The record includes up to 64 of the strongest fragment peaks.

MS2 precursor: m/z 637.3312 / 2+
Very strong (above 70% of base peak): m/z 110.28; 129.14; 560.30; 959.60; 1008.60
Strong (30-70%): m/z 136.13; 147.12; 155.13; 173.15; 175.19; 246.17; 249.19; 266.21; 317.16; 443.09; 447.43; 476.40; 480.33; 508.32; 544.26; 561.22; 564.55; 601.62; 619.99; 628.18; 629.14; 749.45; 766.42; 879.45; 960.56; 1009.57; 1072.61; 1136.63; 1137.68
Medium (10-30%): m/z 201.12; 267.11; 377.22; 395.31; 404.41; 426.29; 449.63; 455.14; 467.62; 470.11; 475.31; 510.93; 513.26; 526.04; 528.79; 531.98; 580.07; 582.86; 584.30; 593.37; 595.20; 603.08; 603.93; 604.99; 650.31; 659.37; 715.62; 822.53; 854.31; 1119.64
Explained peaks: 147.12 = y1; 317.16 = y3; 404.41 = y4; 475.31 = y5; 766.42 = y7; 879.45 = y8; 1008.60 = y9; 1136.63 = y10; 266.21 = b2; 395.31 = b3; 508.32 = b4; 129.14 = y1-H2O; 1119.64 = y10-NH3; 377.22 = b3-H2O; 480.33 = a4; 628.18 = precursor-H2O++; 136.13 = imm(Y); 1009.57 = y9 isotope; 1137.68 = y10 isotope
Top candidate: HQEIYQASGLK (confident)
Elemental formula: C56H88N16O18
Theoretical neutral mass: 1272.6463 Da
Error: +1.3 ppm
Matched intensity: 36%
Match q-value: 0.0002
Stretches of unproven order: Y5-Q6, G9-L10

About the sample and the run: The proteins underwent trypsin digestion. Setup: Orbitrap Fusion, HCD. Fragment m/z values are accurate only to about 0.5.